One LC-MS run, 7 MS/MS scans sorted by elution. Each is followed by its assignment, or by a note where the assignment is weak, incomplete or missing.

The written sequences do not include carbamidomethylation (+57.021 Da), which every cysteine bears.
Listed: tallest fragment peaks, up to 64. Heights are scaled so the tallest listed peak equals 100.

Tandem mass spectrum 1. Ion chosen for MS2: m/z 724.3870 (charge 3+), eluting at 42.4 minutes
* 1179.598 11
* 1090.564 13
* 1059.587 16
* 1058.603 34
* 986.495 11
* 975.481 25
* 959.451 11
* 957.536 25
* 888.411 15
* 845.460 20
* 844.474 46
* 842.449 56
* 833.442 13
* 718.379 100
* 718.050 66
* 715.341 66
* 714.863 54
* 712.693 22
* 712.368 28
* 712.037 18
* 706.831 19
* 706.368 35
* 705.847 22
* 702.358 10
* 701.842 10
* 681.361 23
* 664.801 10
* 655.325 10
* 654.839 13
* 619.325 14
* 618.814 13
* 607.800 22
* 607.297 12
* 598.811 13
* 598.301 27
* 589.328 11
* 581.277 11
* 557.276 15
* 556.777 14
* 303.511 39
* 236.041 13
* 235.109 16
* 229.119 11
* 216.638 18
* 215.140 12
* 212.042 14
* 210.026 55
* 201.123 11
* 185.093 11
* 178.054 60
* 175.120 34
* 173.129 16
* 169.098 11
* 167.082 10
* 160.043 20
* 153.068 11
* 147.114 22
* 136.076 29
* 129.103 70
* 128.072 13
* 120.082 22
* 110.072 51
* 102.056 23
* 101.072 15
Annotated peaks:
m/z 102.06: a1
m/z 110.07: immonium H
m/z 136.08: immonium Y
m/z 175.12: y1
m/z 556.78: b10++
m/z 557.28: b10++ isotope
m/z 589.33: y12-H2O++
m/z 598.30: b11-H2O++
m/z 607.30: b11++
m/z 607.80: b11++ isotope
m/z 654.84: b12-H2O++
m/z 655.33: b12-NH3++
m/z 718.05: parent-H2O+++
m/z 718.38: parent-NH3+++
m/z 833.44: y16-H2O++
m/z 842.45: y16++
m/z 844.47: y9
m/z 957.54: y10
m/z 975.48: b9
m/z 1058.60: y11
Possible sequences: {"ETGAKPEYVHTLNGSGLALGR picked at isotope +1": "favoured"}
Observed mass: 2170.139 Da (M+1 peak)

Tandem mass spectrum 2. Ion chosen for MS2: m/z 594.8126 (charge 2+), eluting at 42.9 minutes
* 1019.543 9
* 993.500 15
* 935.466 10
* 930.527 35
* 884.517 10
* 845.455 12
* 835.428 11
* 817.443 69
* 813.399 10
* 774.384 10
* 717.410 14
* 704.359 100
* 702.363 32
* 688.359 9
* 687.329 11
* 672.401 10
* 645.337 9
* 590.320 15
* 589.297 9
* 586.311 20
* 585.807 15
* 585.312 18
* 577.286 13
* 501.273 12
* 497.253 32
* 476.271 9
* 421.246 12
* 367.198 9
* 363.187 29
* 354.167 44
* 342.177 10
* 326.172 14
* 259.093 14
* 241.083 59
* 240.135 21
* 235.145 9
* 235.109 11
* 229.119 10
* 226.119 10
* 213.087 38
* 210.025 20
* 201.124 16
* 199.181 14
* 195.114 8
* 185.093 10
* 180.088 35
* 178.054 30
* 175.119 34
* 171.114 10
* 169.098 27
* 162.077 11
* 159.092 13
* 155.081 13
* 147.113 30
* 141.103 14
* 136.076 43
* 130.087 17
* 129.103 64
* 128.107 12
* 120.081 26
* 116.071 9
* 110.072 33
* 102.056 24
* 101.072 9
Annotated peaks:
m/z 102.06: immonium E
m/z 116.07: a1
m/z 129.10: y1-H2O
m/z 130.09: y1-NH3
m/z 147.11: y1
m/z 241.08: b2-H2O
m/z 259.09: b2
m/z 342.18: int. INN
m/z 354.17: b3-H2O
m/z 363.19: y3
m/z 476.27: y4
m/z 585.81: parent-H2O++
m/z 586.31: parent-H2O++ isotope
m/z 590.32: y5
m/z 687.33: y6-NH3
m/z 704.36: y6
m/z 817.44: y7
m/z 930.53: y8
Possible sequences: {"(ac)-TDLINNISEK": "favoured"}
Observed mass: 1187.611 Da

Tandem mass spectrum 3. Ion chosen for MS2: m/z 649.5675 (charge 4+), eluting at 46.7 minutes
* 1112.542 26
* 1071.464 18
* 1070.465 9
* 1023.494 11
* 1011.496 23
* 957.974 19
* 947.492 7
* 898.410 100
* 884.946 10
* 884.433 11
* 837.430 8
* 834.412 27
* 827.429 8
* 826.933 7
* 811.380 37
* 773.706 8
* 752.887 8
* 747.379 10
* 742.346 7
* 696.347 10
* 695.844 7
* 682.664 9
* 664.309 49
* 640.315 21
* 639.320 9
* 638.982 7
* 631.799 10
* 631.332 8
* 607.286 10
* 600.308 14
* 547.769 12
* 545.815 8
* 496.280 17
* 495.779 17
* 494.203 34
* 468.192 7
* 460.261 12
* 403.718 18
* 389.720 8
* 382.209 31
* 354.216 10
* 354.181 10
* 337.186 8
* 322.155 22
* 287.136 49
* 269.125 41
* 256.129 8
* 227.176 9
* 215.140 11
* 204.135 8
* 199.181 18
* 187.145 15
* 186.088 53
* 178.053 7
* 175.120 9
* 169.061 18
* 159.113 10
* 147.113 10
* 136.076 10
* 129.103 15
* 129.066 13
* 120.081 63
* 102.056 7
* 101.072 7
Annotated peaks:
m/z 101.07: a2
m/z 102.06: immonium E
m/z 120.08: immonium F
m/z 129.07: b2
m/z 129.10: y1-H2O
m/z 136.08: immonium Y
m/z 147.11: y1
m/z 638.98: y16+++
m/z 639.32: y16+++ isotope
m/z 682.66: y17+++
m/z 773.71: y20+++
m/z 826.93: y14++
m/z 827.43: y14++ isotope
m/z 884.43: y15++
m/z 957.97: y16++
m/z 1023.49: y17++
Possible sequences: {"AGFSSVMFDGSHHPYEENIKLTK picked at isotope +1": "probable"}
Chemical formula: C116H172N30O36S | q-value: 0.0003 | Observed mass: 2594.241 Da (M+1 peak)

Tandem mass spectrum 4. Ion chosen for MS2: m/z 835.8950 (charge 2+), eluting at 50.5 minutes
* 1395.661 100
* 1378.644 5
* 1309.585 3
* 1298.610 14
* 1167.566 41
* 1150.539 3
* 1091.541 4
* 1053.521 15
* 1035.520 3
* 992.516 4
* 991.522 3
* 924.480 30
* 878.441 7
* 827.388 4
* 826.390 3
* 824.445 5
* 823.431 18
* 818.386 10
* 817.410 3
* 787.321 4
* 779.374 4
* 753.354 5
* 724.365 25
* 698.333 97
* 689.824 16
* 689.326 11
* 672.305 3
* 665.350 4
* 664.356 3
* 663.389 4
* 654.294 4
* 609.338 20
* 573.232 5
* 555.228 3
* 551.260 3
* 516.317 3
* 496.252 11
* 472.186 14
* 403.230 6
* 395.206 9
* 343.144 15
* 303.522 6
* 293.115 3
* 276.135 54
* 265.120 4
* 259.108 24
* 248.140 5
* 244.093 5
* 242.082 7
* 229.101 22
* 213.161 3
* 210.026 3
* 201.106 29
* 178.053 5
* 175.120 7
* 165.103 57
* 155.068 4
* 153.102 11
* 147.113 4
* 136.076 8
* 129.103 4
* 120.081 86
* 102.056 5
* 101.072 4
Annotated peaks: no assignments
Possible sequences: not identified
Observed mass: 1669.775 Da

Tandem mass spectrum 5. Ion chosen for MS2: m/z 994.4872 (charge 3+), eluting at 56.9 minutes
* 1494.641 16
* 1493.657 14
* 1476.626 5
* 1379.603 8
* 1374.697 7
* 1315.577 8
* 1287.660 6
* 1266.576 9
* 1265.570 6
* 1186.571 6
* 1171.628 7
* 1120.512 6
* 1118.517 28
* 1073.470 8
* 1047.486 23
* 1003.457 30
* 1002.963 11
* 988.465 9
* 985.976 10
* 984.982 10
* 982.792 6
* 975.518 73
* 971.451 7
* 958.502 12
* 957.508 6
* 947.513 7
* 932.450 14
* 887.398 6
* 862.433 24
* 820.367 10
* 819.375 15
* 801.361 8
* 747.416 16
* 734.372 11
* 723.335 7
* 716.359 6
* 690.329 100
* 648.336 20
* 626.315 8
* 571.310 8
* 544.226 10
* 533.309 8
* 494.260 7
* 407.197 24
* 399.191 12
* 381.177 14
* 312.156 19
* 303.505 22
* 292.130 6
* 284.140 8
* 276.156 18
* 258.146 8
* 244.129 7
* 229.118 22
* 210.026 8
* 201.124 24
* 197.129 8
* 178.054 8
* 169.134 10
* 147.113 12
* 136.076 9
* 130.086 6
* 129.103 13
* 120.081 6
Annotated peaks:
m/z 129.10: y1-H2O
m/z 130.09: y1-NH3
m/z 136.08: immonium Y
m/z 147.11: y1
m/z 201.12: a2
m/z 229.12: b2
m/z 244.13: int. DK
m/z 258.15: y2-H2O
m/z 276.16: y2
m/z 284.14: int. PW
m/z 292.13: int. YQ
m/z 407.20: y3
m/z 533.31: int. KYQI
m/z 544.23: int. EPWM
m/z 571.31: b5
m/z 690.33: y5
m/z 716.36: b6-H2O
m/z 734.37: b6
m/z 801.36: y6-H2O
m/z 819.38: y6
m/z 862.43: b7
m/z 932.45: y7
m/z 957.51: b8-H2O
m/z 975.52: b8
m/z 1047.49: y8
m/z 1118.52: y9
Possible sequences: {"DIVDKYQIPIDSINTM(ox)ADLEPWMEK picked at isotope +1": "secure"}
Chemical formula: C132H206N30O44S2 | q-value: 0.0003 | Observed mass: 2980.440 Da (M+1 peak)

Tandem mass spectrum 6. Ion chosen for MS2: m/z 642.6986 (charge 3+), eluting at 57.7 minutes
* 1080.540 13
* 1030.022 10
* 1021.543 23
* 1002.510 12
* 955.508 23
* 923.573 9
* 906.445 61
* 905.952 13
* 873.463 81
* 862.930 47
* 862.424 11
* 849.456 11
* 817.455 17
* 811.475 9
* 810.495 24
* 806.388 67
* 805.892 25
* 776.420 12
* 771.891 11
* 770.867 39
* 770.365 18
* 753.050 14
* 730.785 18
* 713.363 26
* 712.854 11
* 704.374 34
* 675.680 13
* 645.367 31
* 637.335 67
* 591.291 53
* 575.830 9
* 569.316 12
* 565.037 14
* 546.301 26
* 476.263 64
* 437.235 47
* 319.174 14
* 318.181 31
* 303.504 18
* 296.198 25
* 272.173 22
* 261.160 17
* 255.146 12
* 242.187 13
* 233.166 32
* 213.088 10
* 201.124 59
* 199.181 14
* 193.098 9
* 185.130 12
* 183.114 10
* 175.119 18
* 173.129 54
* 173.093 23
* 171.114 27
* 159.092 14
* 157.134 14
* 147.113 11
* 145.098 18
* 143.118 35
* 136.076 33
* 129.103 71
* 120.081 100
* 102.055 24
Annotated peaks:
m/z 102.06: immonium E
m/z 175.12: y1
m/z 242.19: b2
m/z 319.17: y3
m/z 437.24: y8++
m/z 546.30: y5
m/z 645.37: y6
m/z 810.50: b8
m/z 873.46: y8
m/z 923.57: b9
m/z 1002.51: y9
Possible sequences: {"LKPGMVLAIEPMVNLGSR picked at isotope +1": "secure"}
Chemical formula: C85H149N23O23S2 | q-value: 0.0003 | Observed mass: 1925.074 Da (M+1 peak)

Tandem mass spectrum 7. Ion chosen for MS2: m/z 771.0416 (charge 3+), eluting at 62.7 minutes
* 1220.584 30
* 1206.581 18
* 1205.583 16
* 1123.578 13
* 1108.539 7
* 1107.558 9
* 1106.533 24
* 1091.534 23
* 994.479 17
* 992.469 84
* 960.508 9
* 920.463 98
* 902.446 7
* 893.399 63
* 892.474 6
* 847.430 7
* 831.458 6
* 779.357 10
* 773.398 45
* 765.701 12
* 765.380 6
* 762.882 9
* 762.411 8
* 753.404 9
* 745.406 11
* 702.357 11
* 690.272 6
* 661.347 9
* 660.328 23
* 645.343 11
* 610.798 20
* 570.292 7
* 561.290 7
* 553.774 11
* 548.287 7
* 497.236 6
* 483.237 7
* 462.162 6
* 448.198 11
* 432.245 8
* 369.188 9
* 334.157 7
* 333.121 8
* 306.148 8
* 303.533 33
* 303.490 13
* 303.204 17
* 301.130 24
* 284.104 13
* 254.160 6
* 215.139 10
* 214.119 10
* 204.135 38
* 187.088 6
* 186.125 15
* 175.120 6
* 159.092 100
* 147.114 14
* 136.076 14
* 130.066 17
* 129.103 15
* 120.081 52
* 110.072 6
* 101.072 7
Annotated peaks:
m/z 120.08: immonium F
m/z 129.10: y1-H2O
m/z 136.08: immonium Y
m/z 147.11: y1
m/z 159.09: immonium W
m/z 186.13: y2-H2O
m/z 204.14: y2
m/z 214.12: int. NV
m/z 254.16: b2
m/z 301.13: int. WN
m/z 303.20: y3
m/z 333.12: int. NW(diox)
m/z 334.16: int. FW
m/z 369.19: b3
m/z 432.25: y4
m/z 448.20: int. FWN
m/z 462.16: int. NW(diox)E
m/z 553.77: b9++
m/z 561.29: y5
m/z 610.80: b10++
m/z 645.34: b5
m/z 660.33: b11++
m/z 702.36: b6
m/z 765.38: parent-NH3+++
m/z 773.40: b7
m/z 779.36: y6
m/z 892.47: a8
m/z 893.40: y7
m/z 902.45: b8-H2O
m/z 920.46: b8
m/z 992.47: y8
m/z 1091.53: y9
m/z 1106.53: b9
m/z 1205.58: y10
m/z 1206.58: y10 isotope
m/z 1220.58: b10
Possible sequences: {"RPDYIGAFWNVVNW(diox)EEVGK": "probable"}
Chemical formula: C107H151N27O31 | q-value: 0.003 | Observed mass: 2310.103 Da

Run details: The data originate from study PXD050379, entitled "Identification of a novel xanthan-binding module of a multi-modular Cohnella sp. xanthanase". This one is from Cohnella sp. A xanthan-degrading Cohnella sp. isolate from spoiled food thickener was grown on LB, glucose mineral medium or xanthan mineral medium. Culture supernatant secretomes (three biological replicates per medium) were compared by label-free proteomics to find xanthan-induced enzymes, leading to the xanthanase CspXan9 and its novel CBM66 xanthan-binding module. Enzyme used for proteolysis: trypsin. The measurements used Q Exactive HF as the mass spectrometer and HCD for fragmentation.